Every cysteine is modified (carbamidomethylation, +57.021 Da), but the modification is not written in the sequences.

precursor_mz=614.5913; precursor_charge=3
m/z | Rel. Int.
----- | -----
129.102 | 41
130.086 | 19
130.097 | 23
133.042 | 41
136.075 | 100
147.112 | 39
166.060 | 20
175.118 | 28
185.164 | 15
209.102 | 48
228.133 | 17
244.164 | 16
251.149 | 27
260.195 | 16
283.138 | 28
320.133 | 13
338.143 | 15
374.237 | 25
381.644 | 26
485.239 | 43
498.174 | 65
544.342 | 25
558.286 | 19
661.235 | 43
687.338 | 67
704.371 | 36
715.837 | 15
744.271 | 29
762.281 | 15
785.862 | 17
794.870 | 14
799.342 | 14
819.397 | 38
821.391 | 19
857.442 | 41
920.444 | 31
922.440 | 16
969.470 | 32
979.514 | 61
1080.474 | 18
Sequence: HAECYTCTDCGLNLK, 99%
Precursor mass error: -1.2 ppm | Bonds covered: 13 of 14 | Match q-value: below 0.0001 | Source protein: PDZ and LIM domain protein 2 (PDLIM2, A0A671U7W3) | Location: 317-331 | Protein's organism: Sparus aurata | Measured neutral mass: 1840.752 Da
What each peak is:
y_1-H2O: 129.102
y_1-NH3: 130.086
imm. C(cam): 133.042
imm. Y: 136.075
y_1: 147.112
b_2: 209.102
LN internal: 228.133
y_4^2: 244.164
y_2: 260.195
b_3-H2O: 320.133
b_3: 338.143
y_3: 374.237
b_6^2: 381.644
b_4: 498.174
y_5: 544.342
b_5: 661.235
y_6-NH3: 687.338
y_6: 704.371
b_6-H2O: 744.271
b_6: 762.281
y_7: 819.397
y_8: 920.444
y_9: 1080.474

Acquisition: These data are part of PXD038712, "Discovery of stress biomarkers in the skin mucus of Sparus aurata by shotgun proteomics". The sample under study is from Sparus aurata. Experimental condition: material: skin mucus; treatment: hypoxia. The digestion used trypsin. Acquisition instrument: Q Exactive.